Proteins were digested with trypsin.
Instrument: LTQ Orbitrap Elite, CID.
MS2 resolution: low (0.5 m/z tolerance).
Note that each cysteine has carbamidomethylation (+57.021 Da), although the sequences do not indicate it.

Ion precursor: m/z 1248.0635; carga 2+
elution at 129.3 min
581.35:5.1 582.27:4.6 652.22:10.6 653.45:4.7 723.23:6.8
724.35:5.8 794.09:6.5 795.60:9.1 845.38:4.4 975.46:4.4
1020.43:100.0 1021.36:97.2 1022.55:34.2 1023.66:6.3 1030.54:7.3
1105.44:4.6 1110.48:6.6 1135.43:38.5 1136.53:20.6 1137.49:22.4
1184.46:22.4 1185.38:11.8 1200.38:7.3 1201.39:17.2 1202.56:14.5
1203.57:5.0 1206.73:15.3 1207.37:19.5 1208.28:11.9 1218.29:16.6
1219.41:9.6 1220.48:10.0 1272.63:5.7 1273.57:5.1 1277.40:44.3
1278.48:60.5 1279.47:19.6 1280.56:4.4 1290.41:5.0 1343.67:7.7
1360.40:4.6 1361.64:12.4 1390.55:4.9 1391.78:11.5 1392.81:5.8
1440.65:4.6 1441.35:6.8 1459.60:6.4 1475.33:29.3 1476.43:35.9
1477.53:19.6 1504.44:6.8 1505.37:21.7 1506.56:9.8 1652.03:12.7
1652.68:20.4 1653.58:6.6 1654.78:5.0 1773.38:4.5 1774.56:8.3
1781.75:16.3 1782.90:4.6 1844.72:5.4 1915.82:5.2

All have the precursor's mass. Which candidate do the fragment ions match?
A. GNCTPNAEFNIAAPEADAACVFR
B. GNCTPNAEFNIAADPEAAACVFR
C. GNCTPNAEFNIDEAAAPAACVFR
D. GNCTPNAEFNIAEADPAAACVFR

B, peptide GNCTPNAEFNIAADPEAAACVFR.

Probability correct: 99%
Annotated peaks: y4+ 581.35, y5+ 652.22, y6+ 723.23, y9+ 1020.43, y10+ 1135.43, y11+ 1206.73, y12+ 1277.40, y13+ 1390.55, b10+ 1105.44, b11+ 1218.29, b13+ 1360.40, b14+ 1475.33, b11-H2O+ 1200.38, b11-NH3+ 1201.39, b12-NH3+ 1272.63, b13-NH3+ 1343.67, y10+ isotope 1136.53, b11-NH3+ isotope 1202.56, b11+ isotope 1219.41, b12-NH3+ isotope 1273.57